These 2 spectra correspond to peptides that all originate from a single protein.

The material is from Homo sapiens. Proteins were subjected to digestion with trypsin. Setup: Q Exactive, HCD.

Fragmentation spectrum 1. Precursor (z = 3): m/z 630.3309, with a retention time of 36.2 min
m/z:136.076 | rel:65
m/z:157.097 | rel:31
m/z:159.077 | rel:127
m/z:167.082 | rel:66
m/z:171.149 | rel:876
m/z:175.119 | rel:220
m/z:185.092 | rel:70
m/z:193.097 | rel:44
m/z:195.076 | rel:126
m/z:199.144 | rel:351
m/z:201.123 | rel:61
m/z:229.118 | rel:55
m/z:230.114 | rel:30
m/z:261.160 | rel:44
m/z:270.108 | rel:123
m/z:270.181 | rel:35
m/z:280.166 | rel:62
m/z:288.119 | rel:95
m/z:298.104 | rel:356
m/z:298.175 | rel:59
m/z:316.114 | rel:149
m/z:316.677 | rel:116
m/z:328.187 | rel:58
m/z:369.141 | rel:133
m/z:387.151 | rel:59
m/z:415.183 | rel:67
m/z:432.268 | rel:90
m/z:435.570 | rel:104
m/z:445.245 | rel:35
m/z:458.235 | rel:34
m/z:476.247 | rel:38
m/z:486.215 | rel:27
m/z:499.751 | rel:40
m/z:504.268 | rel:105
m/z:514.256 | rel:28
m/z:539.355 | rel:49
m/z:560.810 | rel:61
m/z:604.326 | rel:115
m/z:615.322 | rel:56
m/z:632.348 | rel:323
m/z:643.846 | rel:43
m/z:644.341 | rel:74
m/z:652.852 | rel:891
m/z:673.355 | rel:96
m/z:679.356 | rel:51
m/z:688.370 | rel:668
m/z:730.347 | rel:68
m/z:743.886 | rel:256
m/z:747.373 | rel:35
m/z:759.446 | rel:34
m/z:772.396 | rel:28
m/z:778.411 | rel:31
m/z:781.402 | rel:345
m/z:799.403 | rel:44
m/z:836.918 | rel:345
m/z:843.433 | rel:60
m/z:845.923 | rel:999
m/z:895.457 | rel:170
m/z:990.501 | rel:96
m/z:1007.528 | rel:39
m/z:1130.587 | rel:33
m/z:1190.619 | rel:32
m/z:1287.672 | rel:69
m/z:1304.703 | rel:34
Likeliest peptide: VVEE(+57.02)APSIFLDAETRR - 90%
Ions assigned:
845.923,y14++
652.852,y11++
171.149,a2
688.370,y12++
298.104,internal EE(+57.02)-H2O
199.144,b2
836.918,y14-H2O++
781.402,y13++
632.348,y5
175.119,y1
895.457,y15++
316.114,internal EE(+57.02)
369.141,internal EE(+57.02)A-H2O
316.677,y5++
604.326,y10++
504.268,y8++
990.501,y8-NH3
673.355,internal PSIFLD
288.119,internal EE(+57.02)-CO
432.268,y3
644.341,y11-NH3++
185.092,internal PS
1287.672,y11-NH3
730.347,y6-NH3
415.183,internal VEE(+57.02)
167.082,internal PS-H2O
280.166,internal PSI-H2O
201.123,internal SI
560.810,y9++
843.433,y7-NH3
387.151,internal EE(+57.02)A
298.175,internal PSI
328.187,b3
615.322,y5-NH3
229.118,internal VE
261.160,internal IF
643.846,y11-H2O++
1007.528,y8
747.373,y6
445.245,internal PSIF
458.235,internal AETR
1304.703,y11
1190.619,y10-NH3
157.097,internal PS-CO
514.256,b4
772.396,y13-H2O++

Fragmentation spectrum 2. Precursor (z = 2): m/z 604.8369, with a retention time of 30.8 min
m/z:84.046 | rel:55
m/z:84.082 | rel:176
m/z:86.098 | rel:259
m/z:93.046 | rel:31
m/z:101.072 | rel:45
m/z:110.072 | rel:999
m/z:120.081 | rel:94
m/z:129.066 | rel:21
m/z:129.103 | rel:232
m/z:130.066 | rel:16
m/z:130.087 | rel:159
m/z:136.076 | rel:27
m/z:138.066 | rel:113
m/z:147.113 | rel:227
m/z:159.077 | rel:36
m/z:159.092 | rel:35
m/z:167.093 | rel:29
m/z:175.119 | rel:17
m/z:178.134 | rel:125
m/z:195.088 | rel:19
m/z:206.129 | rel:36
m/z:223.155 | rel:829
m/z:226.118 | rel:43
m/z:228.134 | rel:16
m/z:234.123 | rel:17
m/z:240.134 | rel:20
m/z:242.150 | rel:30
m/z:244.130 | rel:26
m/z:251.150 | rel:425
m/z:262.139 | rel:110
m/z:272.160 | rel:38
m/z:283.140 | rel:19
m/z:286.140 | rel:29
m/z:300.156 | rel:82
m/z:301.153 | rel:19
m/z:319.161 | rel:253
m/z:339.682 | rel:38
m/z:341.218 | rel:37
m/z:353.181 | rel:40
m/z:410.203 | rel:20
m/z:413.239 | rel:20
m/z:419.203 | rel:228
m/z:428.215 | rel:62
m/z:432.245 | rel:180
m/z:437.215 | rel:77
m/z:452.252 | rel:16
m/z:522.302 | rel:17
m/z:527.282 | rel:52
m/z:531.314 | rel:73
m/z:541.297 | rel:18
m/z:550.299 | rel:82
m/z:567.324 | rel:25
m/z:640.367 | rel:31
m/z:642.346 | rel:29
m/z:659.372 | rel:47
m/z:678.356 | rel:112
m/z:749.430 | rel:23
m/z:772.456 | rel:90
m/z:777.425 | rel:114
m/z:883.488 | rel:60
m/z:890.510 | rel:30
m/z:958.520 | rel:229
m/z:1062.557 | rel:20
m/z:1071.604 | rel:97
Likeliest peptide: HIE(+57.02)IQVLGDK - 90%
Ions assigned:
110.072,imm(H)
223.155,a2
251.150,b2
86.098,imm(L/I)
319.161,y3
129.103,y1-H2O
958.520,y8
419.203,b3-H2O
147.113,y1
432.245,y4
84.082,imm(K-NH3)
130.087,y1-NH3
777.425,b6
678.356,b5
262.139,y2
1071.604,y9
772.456,y7
550.299,b4
300.156,internal IE(+57.02)
437.215,b3
531.314,y5
428.215,internal E(+57.02)IQ
84.046,imm(Q-NH3)
527.282,internal E(+57.02)IQV
659.372,y6
101.072,imm(Q)
272.160,internal IE(+57.02)-CO
339.682,b5++
341.218,internal IQV
242.150,internal IQ
890.510,b7
286.140,internal LGD
642.346,y6-NH3
244.130,y2-H2O
749.430,a6
410.203,internal E(+57.02)IQ-H2O
1062.557,b9
413.239,internal IE(+57.02)I
301.153,y3-H2O
541.297,internal IE(+57.02)IQ
522.302,a4
228.134,internal QV

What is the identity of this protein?
Propionyl-CoA carboxylase alpha chain, mitochondrial (PCCA, P05165).

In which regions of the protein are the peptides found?
HIEIQVLGDK (269-278), VVEEAPSIFLDAETRR (299-314).

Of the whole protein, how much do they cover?
26/728 residues (4%).